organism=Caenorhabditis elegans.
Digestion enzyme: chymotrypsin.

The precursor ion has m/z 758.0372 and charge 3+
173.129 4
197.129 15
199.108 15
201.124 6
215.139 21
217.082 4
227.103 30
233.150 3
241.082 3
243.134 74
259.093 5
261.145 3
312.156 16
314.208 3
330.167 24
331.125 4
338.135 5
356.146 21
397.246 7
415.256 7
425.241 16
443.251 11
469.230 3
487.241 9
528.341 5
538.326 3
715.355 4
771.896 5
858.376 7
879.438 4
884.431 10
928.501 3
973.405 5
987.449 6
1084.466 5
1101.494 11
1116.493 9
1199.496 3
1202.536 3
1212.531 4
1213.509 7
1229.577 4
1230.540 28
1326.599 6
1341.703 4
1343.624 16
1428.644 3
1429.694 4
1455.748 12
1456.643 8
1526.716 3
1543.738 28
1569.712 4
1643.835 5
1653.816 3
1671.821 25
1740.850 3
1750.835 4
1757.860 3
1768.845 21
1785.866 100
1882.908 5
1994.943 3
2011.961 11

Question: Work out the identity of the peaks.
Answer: 1785.866 [b(15)]; 243.134 [b(2)]; 227.103 [internal PE]; 1671.821 [b(14)]; 330.167 [b(3)]; 215.139 [a(2)]; 356.146 [internal PEE]; 1768.845 [b(15)-NH3]; 425.241 [b(4)-H2O]; 312.156 [b(3)-H2O]; 199.108 [internal PE-CO]; 1455.748 [b(12)]; 2011.961 [b(17)]; 443.251 [b(4)]; 884.431 [b(15)-H2O 2+]; 487.241 [y(4)]; 415.256 [a(4)]; 1326.599 [y(11)-H2O]; 201.124 [internal SL]; 771.896 [b(13) 2+]; 1882.908 [b(16)]; 1643.835 [a(14)]; 259.093 [internal EE]; 338.135 [internal PEE-H2O]; 1569.712 [y(13)-H2O]; 1341.703 [b(11)]; 217.082 [internal ES]; 331.125 [internal ENS]; 173.129 [internal SL-CO]; 928.501 [b(8)]; 1757.860 [a(15)]; 314.208 [internal SLI]; 1994.943 [b(17)-NH3]; 261.145 [y(2)]; 469.230 [y(4)-H2O]; 1653.816 [b(14)-H2O]; 538.326 [b(5)-H2O]; 241.082 [internal EE-H2O]

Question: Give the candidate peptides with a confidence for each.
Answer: LESLIEKDRQENSENPEEL - 99%

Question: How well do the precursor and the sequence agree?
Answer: Theoretical m/z = 758.0362, thus error = +1.4 ppm.

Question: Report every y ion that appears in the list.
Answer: y2 and y4.

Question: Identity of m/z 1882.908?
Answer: At m/z 1882.908: b(16), corresponding to the first 16 residues (LESLIEKDRQENSENP), charge 1+.

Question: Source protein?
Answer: E3 ubiquitin-protein ligase CHIP (chn-1, G5ECY6), residues 141 to 159.